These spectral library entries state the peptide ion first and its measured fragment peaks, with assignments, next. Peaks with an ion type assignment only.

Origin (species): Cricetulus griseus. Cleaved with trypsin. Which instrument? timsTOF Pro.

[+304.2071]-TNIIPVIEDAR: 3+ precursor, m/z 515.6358
158.094, int 32 [y1-NH3]
175.122, int 11 [y1]
246.160, int 7 [y2]
344.153, int 7 [y3-NH3]
358.161, int 3 [IED internal]
361.186, int 2 [y3]
391.217, int 4 [y7-H2O²⁺]
406.263, int 18 [b1]
457.231, int 4 [VIED internal]
490.221, int 5 [y4]
492.312, int 18 [a2]
502.292, int 17 [b2-H2O]
520.305, int 100 [b2]
554.284, int 4 [PVIED internal]
586.284, int 6 [y5-NH3]
603.314, int 20 [y5]
605.393, int 36 [a3]
633.389, int 25 [b3]
685.354, int 3 [y6-NH3]
702.374, int 17 [y6]
746.478, int 2 [b4]
781.424, int 5 [y7-H2O]
782.393, int 2 [y7-NH3]
799.429, int 90 [y7]
Chance of being right: 0.95

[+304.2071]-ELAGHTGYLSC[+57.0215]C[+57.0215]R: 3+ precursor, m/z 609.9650
110.072, int 100 [imm. H]
136.077, int 78 [imm. Y]
195.087, int 6 [GH internal]
305.214, int 2 [tag ion]
318.124, int 2 [y2-NH3]
322.143, int 1 [TGY internal]
434.259, int 14 [b1]
478.157, int 4 [y3-NH3]
485.776, int 1 [b7²⁺]
495.182, int 2 [y3]
519.347, int 3 [a2]
547.340, int 13 [b2]
565.196, int 4 [y4-NH3]
567.308, int 1 [b8²⁺]
582.219, int 10 [y4]
590.385, int 3 [a3]
603.964, int 3 [prec-H2O³⁺]
618.378, int 14 [b3]
675.400, int 44 [b4]
695.299, int 12 [y5]
841.332, int 1 [y6-NH3]
858.363, int 10 [y6]
898.365, int 2 [y7-NH3]
913.515, int 3 [b6]
915.379, int 26 [y7]
998.424, int 3 [y8-H2O]
1016.430, int 27 [y8]
1135.481, int 9 [y9-H2O]
1193.493, int 2 [y10-NH3]
1210.516, int 3 [y10]
Chance of being right: 0.99